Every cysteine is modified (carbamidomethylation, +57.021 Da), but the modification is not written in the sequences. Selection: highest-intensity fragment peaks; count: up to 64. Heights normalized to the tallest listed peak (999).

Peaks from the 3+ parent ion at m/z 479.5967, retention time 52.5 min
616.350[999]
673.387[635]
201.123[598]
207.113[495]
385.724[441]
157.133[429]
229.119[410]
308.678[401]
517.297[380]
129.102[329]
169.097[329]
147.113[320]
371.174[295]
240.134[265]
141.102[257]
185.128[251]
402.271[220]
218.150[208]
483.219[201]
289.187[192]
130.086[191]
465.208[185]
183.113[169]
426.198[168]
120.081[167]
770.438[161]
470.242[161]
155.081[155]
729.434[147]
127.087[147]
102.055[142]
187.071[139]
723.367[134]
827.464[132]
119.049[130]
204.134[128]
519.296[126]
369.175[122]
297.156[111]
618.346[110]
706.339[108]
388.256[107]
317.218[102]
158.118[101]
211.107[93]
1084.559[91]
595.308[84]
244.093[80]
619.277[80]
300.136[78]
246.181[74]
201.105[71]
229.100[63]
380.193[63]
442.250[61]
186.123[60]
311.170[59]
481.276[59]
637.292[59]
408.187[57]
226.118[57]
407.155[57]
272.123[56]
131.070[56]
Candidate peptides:
* LAPAAGEGPGVDLAAK (near certain)
PTMs: none | Formula: C63H105N17O21 | Calculated monoisotopic mass: 1435.7671 Da | Bonds covered: 11 of 15 | Species: Homo sapiens | Neutral mass: 1435.768 Da
Peaks accounted for: 102.055 imm(E), 129.102 y1-H2O, 130.086 y1-NH3, 147.113 y1, 157.133 a2, 185.128 b2, 201.123 y2-NH3, 218.150 y2, 240.134 internal APA, 244.093 internal GEG, 272.123 internal GVD, 289.187 y3, 297.156 internal PAAG, 311.170 internal APAA, 369.175 internal PGVD, 385.724 y8^2, 402.271 y4, 426.198 internal PAAGE, 470.242 y10-NH3^2, 481.276 b6, 483.219 internal PAAGEG, 517.297 y5, 673.387 y7, 770.438 y8, 827.464 y9, 1084.559 y12

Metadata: Sample from Homo sapiens. Recorded for this sample: method: Q Exactive, LC-MS/MS. The experiment used HCD for fragmentation.